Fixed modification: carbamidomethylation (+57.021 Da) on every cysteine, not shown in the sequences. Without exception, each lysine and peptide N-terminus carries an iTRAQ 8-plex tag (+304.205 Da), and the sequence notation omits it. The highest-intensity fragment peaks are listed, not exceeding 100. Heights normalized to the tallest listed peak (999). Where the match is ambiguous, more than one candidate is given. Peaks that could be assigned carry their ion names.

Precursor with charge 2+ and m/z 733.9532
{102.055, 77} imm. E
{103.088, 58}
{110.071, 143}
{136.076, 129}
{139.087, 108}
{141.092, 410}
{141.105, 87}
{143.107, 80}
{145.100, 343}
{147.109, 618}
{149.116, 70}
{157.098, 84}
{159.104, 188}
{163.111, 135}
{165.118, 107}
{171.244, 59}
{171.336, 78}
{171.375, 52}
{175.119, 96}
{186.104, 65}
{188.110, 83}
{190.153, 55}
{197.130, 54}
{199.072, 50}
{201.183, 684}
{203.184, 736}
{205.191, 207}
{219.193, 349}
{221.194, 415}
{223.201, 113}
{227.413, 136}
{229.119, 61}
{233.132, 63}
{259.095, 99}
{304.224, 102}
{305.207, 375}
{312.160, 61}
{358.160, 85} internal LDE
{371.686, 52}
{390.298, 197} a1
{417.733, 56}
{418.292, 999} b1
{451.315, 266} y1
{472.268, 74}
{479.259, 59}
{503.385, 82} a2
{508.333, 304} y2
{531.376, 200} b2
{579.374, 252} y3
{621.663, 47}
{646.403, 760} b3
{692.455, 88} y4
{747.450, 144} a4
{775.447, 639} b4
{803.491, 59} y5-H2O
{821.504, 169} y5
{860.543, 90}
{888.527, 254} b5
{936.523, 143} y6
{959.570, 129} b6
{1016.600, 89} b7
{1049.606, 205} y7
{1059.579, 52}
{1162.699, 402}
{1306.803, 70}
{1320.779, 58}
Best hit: LLDELAGK
Assignment confidence: 0.99
Formula: C52[13C]14H115N15[15N]2O19; Error: -3.2 ppm; Measured neutral mass: 1465.892 Da; Stretches of unproven order: none

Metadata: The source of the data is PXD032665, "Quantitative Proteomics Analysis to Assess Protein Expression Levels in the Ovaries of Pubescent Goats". The sample under study is from Capra hircus. Experimental condition: strain: Anhui white goat; material: ovary; itraq mix: prepubertal and pubertal ovaries. Enzymatic digestion was performed using trypsin. Instrument | Q Exactive HF.